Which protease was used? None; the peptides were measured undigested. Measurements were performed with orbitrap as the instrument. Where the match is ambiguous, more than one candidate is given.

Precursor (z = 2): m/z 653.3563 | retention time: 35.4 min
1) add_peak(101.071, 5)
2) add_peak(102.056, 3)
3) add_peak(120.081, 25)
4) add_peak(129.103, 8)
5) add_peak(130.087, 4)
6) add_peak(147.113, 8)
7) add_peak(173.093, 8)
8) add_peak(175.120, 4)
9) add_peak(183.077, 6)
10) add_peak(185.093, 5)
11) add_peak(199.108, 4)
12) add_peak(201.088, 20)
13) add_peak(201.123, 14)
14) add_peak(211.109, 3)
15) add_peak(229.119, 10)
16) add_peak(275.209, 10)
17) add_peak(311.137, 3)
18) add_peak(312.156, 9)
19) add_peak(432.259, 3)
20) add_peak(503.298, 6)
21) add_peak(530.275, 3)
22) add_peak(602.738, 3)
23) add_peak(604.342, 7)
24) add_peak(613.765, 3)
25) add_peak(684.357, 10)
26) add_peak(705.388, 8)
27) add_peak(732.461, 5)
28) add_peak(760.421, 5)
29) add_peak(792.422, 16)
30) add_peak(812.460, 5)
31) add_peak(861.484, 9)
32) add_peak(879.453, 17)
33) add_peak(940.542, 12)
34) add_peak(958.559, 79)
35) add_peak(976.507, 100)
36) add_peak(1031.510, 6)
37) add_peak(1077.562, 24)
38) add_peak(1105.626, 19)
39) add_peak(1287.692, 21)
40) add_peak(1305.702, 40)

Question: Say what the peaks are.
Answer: 102.056 (a1); 120.081 (imm. F); 129.103 (y1-H2O); 130.087 (y1-NH3); 147.113 (y1); 173.093 (a2); 183.077 (b2-H2O); 201.088 (b2); 275.209 (y2); 684.357 (int PETKLD); 732.461 (y6); 940.542 (y8-H2O); 958.559 (y8); 1031.510 (b9); 1105.626 (y9); 1305.702 (precursor)

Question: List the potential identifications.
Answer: EAFPETKLDKK
Certainty: confident
Not ruled out: none close

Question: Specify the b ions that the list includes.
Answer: b2 and b9.

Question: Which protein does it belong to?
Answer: ATP synthase peripheral stalk subunit d, mitochondrial (ATP5PD, O75947), residues 138 to 148.

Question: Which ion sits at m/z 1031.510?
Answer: The identity of the m/z 1031.510 peak is b9: the first 9 residues (EAFPETKLD), charge 1+.

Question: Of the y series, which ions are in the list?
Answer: y1, y2, y6, y8 and y9.